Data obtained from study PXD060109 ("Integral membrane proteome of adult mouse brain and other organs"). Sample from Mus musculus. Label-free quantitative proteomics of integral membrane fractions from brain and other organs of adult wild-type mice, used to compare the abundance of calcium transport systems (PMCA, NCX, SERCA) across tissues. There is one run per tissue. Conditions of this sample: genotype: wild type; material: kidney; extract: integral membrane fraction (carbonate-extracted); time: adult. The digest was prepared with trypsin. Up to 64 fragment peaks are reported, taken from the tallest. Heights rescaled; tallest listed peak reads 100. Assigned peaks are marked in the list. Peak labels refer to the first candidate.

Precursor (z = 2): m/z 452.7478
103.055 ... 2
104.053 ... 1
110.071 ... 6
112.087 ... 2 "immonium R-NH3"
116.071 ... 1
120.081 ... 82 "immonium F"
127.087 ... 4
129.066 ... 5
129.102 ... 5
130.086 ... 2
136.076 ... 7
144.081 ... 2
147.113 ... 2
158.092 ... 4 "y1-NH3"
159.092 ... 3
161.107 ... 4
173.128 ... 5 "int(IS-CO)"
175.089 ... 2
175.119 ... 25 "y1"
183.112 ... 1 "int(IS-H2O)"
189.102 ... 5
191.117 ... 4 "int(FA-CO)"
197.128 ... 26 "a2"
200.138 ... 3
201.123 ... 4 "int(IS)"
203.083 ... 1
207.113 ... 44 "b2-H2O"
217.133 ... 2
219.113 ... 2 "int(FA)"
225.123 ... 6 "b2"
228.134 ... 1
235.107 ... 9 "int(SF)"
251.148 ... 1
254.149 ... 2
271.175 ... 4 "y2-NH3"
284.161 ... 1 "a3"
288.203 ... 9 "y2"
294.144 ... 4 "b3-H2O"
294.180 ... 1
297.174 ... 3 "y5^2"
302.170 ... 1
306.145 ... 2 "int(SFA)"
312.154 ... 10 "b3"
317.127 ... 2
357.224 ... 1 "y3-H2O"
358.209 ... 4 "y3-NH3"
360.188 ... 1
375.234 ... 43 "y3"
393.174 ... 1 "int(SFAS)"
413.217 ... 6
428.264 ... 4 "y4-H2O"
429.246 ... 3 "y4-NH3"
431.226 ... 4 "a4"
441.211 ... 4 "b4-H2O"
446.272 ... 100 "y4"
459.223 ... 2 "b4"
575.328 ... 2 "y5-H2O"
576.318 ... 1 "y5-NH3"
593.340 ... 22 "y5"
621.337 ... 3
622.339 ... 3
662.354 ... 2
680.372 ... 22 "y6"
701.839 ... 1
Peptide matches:
  [Gln->pyro-Glu]-QISFASLR	almost certain
Modified residues: cyclisation to pyroglutamate on the N-terminus
Elemental formula: C41H65N11O12
Theoretical neutral mass: 903.4814 Da
Error: -0.4 ppm
Protein's organism: Mus musculus
Observed mass: 903.481 Da
Residues the ladder does not order: Q1-I2